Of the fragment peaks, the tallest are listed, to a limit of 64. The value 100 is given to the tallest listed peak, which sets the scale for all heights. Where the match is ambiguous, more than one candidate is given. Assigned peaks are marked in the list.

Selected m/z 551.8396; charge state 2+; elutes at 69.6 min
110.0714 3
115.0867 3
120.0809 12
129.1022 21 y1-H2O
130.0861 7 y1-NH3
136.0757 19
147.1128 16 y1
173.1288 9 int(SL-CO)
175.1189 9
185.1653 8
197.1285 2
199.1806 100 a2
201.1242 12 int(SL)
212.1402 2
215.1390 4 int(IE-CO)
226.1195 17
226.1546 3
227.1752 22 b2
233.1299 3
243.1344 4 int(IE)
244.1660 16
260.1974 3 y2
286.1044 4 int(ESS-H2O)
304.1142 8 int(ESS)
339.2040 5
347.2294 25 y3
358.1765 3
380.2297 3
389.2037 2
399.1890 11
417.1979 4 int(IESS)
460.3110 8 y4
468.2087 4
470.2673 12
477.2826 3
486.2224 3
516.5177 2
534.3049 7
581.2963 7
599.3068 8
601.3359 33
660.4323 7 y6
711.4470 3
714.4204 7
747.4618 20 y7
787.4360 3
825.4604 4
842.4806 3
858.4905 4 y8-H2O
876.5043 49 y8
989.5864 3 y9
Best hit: LIESSLISIK - 99%
Precursor mass error: +0.1 ppm | Intensity explained: 60% | Bond coverage: 8 of 9 | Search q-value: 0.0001 | Precursor neutral mass: 1101.665 Da

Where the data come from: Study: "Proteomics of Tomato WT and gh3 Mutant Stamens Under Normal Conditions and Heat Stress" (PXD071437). In terms of species, the sample is from Solanum lycopersicum. Sample details: strain: Micro-Tom; material: stamens from 10 mm floral buds. Enzymatic digestion was performed using trypsin. What were the spectra measured on? Q Exactive.